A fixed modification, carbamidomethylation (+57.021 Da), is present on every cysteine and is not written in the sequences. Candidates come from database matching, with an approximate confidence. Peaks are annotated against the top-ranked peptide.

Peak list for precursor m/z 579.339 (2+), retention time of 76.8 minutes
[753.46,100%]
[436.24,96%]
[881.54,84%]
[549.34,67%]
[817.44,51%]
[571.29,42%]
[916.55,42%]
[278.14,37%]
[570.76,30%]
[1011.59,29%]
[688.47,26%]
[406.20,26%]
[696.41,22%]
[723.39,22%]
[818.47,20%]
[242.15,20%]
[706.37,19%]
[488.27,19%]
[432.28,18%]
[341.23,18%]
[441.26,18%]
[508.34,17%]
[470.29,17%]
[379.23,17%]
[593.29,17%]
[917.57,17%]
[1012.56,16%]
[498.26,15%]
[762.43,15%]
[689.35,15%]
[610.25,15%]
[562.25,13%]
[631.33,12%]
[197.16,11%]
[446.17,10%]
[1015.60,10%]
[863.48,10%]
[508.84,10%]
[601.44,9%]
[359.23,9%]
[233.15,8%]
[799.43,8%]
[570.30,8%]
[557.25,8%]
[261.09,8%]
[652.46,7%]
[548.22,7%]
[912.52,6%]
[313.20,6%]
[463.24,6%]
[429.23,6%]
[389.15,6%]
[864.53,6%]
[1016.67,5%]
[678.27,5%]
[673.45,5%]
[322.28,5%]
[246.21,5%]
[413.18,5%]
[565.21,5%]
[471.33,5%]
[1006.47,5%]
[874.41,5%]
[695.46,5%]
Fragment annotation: 246.21 is y2 +VK, 359.23 is y3 +L, 488.27 is y4 +E, 601.44 is y5 +I, 688.47 is y6 +S, 817.44 is y7 +E, 916.55 is y8 +V, 1015.60 is y9 +V, 508.34 is y9^2, 242.15 is b3 +AAV, 341.23 is b4 +V, 470.29 is b5 +E, 557.25 is b6 +S, 912.52 is b9 +IEL, 1011.59 is b10 +V, 652.46 is b7-18, 313.20 is a4, 570.76 is parent-18^2, 571.29 is parent-17^2, 689.35 is y6+i, 818.47 is y7+i, 917.57 is y8+i, 1012.56 is b10+i, 1016.67 is y9+i
Possible identities:
1. AAVVESIELVK (0.99)
Chemical formula: C52H92N12O17
Monoisotopic mass: 1156.6703 Da
Intensity explained: 37%
Species: Prymnesium parvum

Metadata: Species: Prymnesium parvum. Conditions of this sample: strain: 12B1; material: lyophilized cell pellet; extract: tryptic peptides (urea/SDS lysate). Proteins were cut into peptides with trypsin. Spectra were acquired by CID fragmentation; the instrument was Orbitrap Fusion. Low-resolution MS/MS; allow 0.5 m/z on fragment masses.